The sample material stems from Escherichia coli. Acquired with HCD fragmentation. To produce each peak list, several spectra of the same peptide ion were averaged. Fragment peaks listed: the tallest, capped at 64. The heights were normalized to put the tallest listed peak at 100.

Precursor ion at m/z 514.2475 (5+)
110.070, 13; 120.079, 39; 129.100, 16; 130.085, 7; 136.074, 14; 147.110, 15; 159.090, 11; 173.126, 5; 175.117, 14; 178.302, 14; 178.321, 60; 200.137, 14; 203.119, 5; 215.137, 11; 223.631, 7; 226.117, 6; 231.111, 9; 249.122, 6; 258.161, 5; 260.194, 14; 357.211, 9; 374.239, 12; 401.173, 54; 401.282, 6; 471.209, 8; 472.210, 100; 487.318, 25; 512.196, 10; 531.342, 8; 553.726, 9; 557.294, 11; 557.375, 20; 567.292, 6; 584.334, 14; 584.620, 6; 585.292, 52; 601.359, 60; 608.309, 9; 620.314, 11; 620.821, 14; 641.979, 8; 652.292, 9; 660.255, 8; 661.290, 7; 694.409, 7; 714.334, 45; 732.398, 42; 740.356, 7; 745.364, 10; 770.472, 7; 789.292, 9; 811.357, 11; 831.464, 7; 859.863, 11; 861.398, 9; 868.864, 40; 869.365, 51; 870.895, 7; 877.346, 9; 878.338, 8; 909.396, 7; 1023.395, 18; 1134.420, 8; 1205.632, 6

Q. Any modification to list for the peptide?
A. No, none to report.

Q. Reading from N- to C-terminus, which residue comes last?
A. Lysine, symbol K.

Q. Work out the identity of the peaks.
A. y1 +K at 147.11, y2 +I at 260.19, y3 +N at 374.24, y4 +L at 487.32, y5 +N at 601.36, y6 +M at 732.40, y7 +V at 831.46, b3 +RED at 401.17, b4 +A at 472.21, b5 +L at 585.29, b6 +E at 714.33, b7 +F at 861.40, b13^2+ at 811.36, b14^2+ +D at 868.86, y1-18 at 129.10, y1-17 at 130.09, y3-17 at 357.21, y5-17 at 584.33, b11-17^2+ at 652.29, b14-18^2+ at 859.86, b15-18^2+ at 909.40, a5 at 557.29, internal VM-28 at 203.12, internal VM at 231.11, immonium F at 120.08, immonium W at 159.09, b14^2+ 13C at 869.37

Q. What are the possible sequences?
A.
  REDALEFSEKDWDDVMNLNIK (prob. 99%)